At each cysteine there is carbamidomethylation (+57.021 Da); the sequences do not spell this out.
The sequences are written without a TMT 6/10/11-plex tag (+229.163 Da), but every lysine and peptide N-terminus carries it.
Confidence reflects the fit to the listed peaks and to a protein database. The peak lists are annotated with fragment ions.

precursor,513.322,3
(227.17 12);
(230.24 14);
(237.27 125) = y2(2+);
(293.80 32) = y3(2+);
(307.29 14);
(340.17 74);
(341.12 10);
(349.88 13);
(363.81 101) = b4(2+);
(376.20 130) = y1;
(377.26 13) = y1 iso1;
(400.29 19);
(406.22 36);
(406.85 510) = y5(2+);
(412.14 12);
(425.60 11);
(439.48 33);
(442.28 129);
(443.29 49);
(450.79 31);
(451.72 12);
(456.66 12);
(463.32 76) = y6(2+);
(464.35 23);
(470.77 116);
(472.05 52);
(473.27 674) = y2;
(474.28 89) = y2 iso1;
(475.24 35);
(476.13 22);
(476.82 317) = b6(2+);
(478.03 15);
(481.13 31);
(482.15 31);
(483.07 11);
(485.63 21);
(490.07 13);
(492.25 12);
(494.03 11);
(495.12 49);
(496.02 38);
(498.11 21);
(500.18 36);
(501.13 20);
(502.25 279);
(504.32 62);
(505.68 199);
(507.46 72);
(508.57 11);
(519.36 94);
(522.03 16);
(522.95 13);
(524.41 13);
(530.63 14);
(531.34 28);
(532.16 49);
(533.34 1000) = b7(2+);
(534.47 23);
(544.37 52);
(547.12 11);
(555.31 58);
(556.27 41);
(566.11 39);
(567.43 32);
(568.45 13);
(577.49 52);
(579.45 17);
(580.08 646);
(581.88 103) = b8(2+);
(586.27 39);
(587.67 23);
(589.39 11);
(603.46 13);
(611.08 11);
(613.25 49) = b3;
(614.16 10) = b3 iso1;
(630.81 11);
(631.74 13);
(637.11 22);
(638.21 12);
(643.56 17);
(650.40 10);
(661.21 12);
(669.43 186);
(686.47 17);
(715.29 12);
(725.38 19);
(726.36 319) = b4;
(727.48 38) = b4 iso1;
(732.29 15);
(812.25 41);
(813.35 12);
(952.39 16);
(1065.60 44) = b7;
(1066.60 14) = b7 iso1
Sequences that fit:
  HVFLPELPK [secure]
Theoretical neutral mass: 1536.9434 Da
Share of listed intensity explained: 52%
Protein: Chromosome alignment-maintaining phosphoprotein 1 (Champ1, Q8K327)
Location: 547-555
Precursor neutral mass: 1536.944 Da
Order not fixed by the main ion series: H1-F3, P5-E6

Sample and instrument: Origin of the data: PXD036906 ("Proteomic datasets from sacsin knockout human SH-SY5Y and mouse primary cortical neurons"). Sample source (organism): Mus musculus. Peptides were generated by digestion with trypsin. Fragmentation mode: CID. Fragments were measured at unit resolution, so match them within 0.5 m/z.